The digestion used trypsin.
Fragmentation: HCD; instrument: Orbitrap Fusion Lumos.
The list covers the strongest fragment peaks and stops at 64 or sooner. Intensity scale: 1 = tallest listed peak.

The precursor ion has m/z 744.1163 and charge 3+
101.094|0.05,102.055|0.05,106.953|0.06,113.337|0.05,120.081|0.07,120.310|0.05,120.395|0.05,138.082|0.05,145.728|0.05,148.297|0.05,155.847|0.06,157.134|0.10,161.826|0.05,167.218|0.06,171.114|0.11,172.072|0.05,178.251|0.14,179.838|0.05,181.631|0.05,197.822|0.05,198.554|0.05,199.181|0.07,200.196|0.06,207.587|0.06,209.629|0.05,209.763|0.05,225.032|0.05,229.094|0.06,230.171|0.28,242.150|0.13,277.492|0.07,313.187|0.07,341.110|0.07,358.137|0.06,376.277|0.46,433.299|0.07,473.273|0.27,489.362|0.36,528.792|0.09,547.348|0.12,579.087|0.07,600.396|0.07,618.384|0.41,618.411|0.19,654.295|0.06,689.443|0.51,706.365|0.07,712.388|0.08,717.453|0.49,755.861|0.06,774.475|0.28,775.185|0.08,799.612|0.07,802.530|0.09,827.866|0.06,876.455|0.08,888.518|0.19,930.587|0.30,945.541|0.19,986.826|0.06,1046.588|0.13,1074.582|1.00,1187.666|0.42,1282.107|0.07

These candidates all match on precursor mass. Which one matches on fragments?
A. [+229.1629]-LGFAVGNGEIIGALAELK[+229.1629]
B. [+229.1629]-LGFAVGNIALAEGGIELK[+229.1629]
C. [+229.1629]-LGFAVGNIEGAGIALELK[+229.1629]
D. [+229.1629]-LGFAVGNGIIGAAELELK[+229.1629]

A, that is, [+229.1629]-LGFAVGNGEIIGALAELK[+229.1629]. Looking at matched b and y ions, we get 14 for A, 8 for B, 10 for C and 9 for D.

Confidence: 99%
Fragment ions: b9 (1074.582); y4 (689.443); b5 (717.453); y1 (376.277); b10 (1187.666); b4 (618.384); y2 (489.362); y7 (930.587); b6 (774.475); cleaved tag (230.171); y3 (618.411); b7 (888.518); b8 (945.541); int(IGA) (242.150); a9 (1046.588); b3 (547.348); int(AV) (171.114); y5 (802.530); y3-H2O (600.396); imm F (120.081); int(GALA) (313.187); int(GNG) (229.094); int(GNGE) (358.137); int(GN) (172.072); imm E (102.055)